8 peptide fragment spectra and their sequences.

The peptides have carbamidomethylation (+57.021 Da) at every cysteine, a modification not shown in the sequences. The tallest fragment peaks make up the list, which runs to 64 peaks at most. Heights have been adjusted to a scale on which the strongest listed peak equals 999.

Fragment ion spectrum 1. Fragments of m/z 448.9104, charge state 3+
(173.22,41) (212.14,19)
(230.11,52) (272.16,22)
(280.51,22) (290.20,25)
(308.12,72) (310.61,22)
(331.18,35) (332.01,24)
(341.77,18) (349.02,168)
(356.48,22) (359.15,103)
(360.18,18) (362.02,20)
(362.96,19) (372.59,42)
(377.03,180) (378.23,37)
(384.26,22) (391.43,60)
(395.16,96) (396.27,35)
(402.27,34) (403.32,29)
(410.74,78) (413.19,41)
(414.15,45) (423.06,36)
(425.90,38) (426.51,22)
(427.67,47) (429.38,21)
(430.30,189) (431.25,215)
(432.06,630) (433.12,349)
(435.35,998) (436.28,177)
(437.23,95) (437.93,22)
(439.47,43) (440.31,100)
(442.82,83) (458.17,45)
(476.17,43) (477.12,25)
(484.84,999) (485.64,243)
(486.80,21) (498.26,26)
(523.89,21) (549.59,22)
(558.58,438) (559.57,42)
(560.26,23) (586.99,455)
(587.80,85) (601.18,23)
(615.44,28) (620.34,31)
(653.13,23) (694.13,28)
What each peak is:
  230.11 b3
  272.16 y2
  359.15 b4-H2O
  360.18 b4-H2O 13C
  377.03 b4
  378.23 b4 13C
  435.35 y7++
  476.17 b5
  484.84 y8++
  558.58 y9++
  586.99 y10++
Match: DGGFVPLHIHPR
Match confidence: near certain
Monoisotopic mass: 1343.7099 Da; Precursor error: -0.4 ppm; Explained intensity: 47%; Source protein: Germin-like protein (KP509_15G000200, A0A8T2T4Q7); Location: 112-123

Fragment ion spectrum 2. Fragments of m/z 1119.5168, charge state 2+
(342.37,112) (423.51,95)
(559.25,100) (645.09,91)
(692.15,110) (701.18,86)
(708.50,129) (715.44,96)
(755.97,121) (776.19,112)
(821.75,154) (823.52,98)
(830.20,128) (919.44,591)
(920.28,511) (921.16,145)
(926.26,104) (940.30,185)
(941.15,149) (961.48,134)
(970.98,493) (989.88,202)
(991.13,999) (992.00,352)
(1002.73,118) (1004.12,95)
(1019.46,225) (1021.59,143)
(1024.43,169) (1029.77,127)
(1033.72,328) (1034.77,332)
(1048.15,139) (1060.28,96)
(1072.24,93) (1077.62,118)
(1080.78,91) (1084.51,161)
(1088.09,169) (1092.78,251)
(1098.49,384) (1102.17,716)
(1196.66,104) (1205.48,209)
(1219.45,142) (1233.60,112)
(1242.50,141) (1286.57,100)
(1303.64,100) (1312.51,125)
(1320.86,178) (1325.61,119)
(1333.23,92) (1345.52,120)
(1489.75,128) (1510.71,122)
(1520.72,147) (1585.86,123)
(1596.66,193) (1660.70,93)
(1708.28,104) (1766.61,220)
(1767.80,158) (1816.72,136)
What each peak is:
  708.50 y6
  919.44 y8
  1019.46 b10
  1033.72 y9
  1205.48 b11
  1219.45 y10
  1766.61 y15
  1767.80 y15 13C
Match: SASLIGDFNNWNPNADVM(ox)TR
Match confidence: very likely
Monoisotopic mass: 2237.0171 Da; Precursor error: +0.9 ppm; Explained intensity: 17%; Source protein: 1,4-alpha-glucan branching enzyme (KP509_17G017100, A0A8T2SVY4); Location: 226-245

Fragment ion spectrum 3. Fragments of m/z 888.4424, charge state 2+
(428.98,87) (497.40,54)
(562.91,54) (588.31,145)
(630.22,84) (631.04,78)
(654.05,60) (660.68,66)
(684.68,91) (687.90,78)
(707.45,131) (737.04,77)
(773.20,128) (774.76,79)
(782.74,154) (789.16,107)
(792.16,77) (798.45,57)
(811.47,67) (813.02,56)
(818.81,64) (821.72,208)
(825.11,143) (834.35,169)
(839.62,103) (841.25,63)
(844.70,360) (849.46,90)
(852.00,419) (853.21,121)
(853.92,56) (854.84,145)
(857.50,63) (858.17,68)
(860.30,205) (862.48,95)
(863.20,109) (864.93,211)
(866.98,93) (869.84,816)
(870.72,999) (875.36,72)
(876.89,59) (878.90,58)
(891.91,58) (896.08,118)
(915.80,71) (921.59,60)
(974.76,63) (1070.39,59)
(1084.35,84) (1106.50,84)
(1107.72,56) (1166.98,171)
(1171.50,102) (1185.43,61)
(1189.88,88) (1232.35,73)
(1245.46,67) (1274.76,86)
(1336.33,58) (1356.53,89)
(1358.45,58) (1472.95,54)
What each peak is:
  588.31 y5
  782.74 y14++
  841.25 b8-NH3
  1084.35 b10-NH3
  1106.50 y10
  1171.50 b11-NH3
Match: VILDDNSTENSALTQR
Match confidence: very likely
Monoisotopic mass: 1774.8697 Da; Precursor error: +0.3 ppm; Explained intensity: 8%; Source protein: EamA domain-containing protein (KP509_36G015500, A0A8T2QB25); Location: 391-406

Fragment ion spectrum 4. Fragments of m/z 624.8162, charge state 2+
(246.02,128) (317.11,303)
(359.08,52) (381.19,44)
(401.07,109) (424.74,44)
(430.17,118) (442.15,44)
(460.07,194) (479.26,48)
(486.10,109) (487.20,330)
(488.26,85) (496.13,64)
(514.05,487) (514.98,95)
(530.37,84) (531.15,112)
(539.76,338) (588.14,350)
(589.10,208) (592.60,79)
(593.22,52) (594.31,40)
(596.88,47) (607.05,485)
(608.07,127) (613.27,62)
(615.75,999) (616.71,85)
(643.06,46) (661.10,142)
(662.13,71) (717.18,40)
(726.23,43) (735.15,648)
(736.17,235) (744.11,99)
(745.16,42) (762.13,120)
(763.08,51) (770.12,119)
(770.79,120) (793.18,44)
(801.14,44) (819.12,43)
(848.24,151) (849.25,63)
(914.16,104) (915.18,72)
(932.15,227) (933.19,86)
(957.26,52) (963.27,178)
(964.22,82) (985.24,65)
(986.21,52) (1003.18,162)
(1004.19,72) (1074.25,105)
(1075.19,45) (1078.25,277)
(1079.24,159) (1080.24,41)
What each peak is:
  246.02 y2
  317.11 y3
  401.07 b4
  424.74 y8++
  430.17 y4
  486.10 a5
  487.20 y5
  488.26 y5 13C
  496.13 b5-H2O
  514.05 b5
  514.98 b5 13C
  539.76 y10++
  588.14 y6
  615.75 precursor-H2O++
  643.06 b6-H2O
  661.10 b6
  662.13 b6 13C
  717.18 y7-H2O
  735.15 y7
  736.17 y7 13C
  744.11 b7-H2O
  762.13 b7
  763.08 b7 13C
  801.14 b8-H2O
  819.12 b8
  848.24 y8
  849.25 y8 13C
  914.16 b9-H2O
  915.18 b9-H2O 13C
  932.15 b9
  933.19 b9 13C
  963.27 y9
  964.22 y9 13C
  985.24 b10-H2O
  986.21 b10-H2O 13C
  1003.18 b10
  1004.19 b10 13C
  1074.25 b11
  1075.19 b11 13C
  1078.25 y10
  1079.24 y10 13C
Match: GIDDIM(ox)TGLAAR
Match confidence: near certain
Monoisotopic mass: 1247.6180 Da; Precursor error: -0.1 ppm; Explained intensity: 76%; Source protein: Ferredoxin--NADP reductase, chloroplastic (KP509_32G074200, A0A8T2QW06); Location: 344-355

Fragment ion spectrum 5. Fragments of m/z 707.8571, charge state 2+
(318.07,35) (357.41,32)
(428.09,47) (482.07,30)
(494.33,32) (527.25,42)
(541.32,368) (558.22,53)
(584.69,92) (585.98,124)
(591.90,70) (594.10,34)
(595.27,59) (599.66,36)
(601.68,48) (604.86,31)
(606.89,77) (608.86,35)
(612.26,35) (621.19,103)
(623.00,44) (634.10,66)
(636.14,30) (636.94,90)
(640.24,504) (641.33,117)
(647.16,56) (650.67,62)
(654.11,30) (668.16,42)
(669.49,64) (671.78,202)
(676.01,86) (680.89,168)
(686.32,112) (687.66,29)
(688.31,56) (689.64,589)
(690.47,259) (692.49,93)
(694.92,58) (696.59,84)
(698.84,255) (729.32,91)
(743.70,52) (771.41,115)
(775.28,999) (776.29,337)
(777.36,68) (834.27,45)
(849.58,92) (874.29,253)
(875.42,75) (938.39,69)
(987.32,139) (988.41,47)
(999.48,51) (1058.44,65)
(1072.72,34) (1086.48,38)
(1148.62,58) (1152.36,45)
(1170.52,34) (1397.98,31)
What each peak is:
  428.09 b4
  494.33 y9++
  541.32 b5
  584.69 y11-H2O++
  612.26 a6
  640.24 b6
  641.33 b6 13C
  698.84 precursor-H2O++
  775.28 y7
  776.29 y7 13C
  874.29 y8
  875.42 y8 13C
  987.32 y9
  988.41 y9 13C
  1058.44 y10
Match: VEQALVPETDEGK
Match confidence: very likely
Monoisotopic mass: 1413.6987 Da; Precursor error: +0.6 ppm; Explained intensity: 47%; Source protein: Uncharacterized protein (KP509_37G060700, A0A8T2Q9V6); Location: 584-596

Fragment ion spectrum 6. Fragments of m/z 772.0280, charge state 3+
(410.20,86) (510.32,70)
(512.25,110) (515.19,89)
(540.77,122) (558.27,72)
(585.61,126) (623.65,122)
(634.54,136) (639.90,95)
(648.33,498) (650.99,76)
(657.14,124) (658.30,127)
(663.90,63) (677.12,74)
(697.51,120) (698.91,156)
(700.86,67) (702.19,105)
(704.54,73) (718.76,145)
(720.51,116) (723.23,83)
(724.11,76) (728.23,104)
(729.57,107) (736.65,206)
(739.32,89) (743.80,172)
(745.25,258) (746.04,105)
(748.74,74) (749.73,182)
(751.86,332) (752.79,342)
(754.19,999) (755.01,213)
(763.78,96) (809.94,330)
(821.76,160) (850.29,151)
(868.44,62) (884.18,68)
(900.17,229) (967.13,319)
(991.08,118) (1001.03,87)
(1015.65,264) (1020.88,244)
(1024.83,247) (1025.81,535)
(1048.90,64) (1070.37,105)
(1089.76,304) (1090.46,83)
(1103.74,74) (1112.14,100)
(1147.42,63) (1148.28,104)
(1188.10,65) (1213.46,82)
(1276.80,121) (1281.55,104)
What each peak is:
  585.61 y5
  623.65 b12++
  648.33 y12++
  697.51 b6
  967.13 y18++
  1024.83 y19++
Match: HEDISDGEHPGADLQQIAPER
Match confidence: very likely
Monoisotopic mass: 2313.0622 Da; Precursor error: +0.0 ppm; Explained intensity: 14%; Source protein: Uncharacterized protein (KP509_34G055000, A0A8T2QK62); Location: 4195-4215

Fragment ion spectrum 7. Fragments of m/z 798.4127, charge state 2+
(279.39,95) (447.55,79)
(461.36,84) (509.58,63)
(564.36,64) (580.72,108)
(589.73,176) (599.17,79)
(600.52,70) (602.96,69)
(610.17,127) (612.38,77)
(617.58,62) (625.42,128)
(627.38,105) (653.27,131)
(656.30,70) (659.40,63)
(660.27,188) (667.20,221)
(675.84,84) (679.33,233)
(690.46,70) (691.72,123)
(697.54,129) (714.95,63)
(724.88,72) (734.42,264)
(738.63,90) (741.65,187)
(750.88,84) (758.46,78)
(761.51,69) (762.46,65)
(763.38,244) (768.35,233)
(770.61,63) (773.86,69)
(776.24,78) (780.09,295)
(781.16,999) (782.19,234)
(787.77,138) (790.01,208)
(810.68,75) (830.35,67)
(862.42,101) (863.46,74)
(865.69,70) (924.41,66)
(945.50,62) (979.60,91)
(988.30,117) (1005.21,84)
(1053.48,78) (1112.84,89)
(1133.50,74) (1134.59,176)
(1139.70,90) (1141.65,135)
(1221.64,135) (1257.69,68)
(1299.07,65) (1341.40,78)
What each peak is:
  600.52 b5
  734.42 y8
  763.38 b6
  862.42 b7
  979.60 y10-NH3
  1133.50 b10
Match: LEELDYVSALSATGK
Match confidence: very likely
Monoisotopic mass: 1594.8090 Da; Precursor error: +1.1 ppm; Explained intensity: 11%; Source protein: Uncharacterized protein (KP509_04G082400, A0A8T2UUV7); Location: 115-129

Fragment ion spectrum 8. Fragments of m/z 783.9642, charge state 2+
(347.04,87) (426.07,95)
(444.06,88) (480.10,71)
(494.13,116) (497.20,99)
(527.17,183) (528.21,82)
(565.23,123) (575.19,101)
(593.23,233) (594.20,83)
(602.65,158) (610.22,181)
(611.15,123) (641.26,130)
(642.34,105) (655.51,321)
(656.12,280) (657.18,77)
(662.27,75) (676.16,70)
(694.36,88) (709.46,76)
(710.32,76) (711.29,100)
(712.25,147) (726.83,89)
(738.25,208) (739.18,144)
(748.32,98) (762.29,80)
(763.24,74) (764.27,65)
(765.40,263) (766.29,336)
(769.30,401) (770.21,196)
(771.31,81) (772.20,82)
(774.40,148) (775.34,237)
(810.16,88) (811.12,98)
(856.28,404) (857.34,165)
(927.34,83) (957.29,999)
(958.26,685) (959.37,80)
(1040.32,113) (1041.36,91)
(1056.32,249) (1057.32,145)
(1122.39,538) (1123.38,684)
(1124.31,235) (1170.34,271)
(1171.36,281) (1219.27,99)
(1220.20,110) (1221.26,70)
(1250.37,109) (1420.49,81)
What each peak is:
  494.13 b5-NH3
  527.17 y5
  528.21 y5 13C
  593.23 b6-NH3
  594.20 b6-NH3 13C
  610.22 b6
  641.26 y6
  711.29 b7
  712.25 y7
  769.30 y8
  770.21 y8 13C
  856.28 y9
  857.34 y9 13C
  957.29 y10
  958.26 y10 13C
  1040.32 b11
  1041.36 b11 13C
  1056.32 y11
  1057.32 y11 13C
  1170.34 y12
  1420.49 b15
Match: LGLLNVTSGANPIAVK
Match confidence: near certain
Monoisotopic mass: 1565.9141 Da; Precursor error: -0.2 ppm; Explained intensity: 44%; Source protein: Uncharacterized protein (KP509_01G061000, A0A8T2VDJ4); Location: 163-178

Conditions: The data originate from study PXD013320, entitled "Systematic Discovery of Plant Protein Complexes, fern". The sample material stems from Ceratopteris richardii. The proteins had been digested by trypsin. Source instrument: Orbitrap Fusion. Fragment tolerance: 0.5 m/z.